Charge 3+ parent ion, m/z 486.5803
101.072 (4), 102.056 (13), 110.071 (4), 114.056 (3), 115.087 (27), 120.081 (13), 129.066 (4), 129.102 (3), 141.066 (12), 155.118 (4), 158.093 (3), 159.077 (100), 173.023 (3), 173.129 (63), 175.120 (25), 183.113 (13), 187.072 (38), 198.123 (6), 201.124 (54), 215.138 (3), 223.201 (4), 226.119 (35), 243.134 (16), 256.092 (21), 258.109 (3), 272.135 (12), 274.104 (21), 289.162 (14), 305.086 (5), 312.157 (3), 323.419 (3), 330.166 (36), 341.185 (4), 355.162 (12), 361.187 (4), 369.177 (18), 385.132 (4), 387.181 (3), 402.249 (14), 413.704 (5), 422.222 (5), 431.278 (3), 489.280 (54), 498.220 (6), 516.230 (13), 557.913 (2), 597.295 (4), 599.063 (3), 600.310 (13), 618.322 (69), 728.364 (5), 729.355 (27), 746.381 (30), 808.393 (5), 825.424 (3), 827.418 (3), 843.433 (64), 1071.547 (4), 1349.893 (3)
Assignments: y1 +R = 175.12, y2 +N = 289.16, y3 +L = 402.25, y4 +S = 489.28, y5 +E = 618.32, y6 +Q = 746.38, y7 +P = 843.43, y7++ = 422.22, y9 +EV = 1071.55, b2 +DA = 187.07, b3 +S = 274.10, b5 +LE = 516.23, y1-NH3 = 158.09, y2-NH3 = 272.14, y5-H2O = 600.31, y6-H2O = 728.36, y6-NH3 = 729.36, y7-H2O = 825.42, y7-NH3++ = 413.70, b3-H2O = 256.09, b4-H2O = 369.18, b5-H2O = 498.22, b6-H2O = 597.30, a2 = 159.08, internal SL-CO = 173.13, internal SL-H2O = 183.11, internal PQ-CO = 198.12, internal SL = 201.12, internal LE-CO = 215.14, internal PQ = 226.12, internal LE = 243.13, internal QE = 258.11, internal SLE-H2O = 312.16, internal SLE = 330.17, internal PQE = 355.16, immonium Q = 101.07, immonium E = 102.06
What it could be:
1) DASLEVPQESLNR: near certain
Monoisotopic mass: 1456.7158 Da | Precursor error: +2.3 ppm | Taxon: Sordaria macrospora | Observed mass: 1456.719 Da | Stretches of unproven order: D1-A2

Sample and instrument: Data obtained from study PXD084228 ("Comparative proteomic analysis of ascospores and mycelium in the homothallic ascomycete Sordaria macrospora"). Sample origin: Sordaria macrospora. The study compares the proteomes of wild-type Sordaria macrospora sexual spores (ascospores) and vegetative mycelium to understand spore stress resistance. Three biological replicates per stage were analysed by label-free quantitative LC-MS after gel fractionation of each sample. Sample conditions: genotype: wild type; medium: SWG medium. Proteins were cut into peptides with trypsin. These are HCD spectra acquired on Q Exactive HF.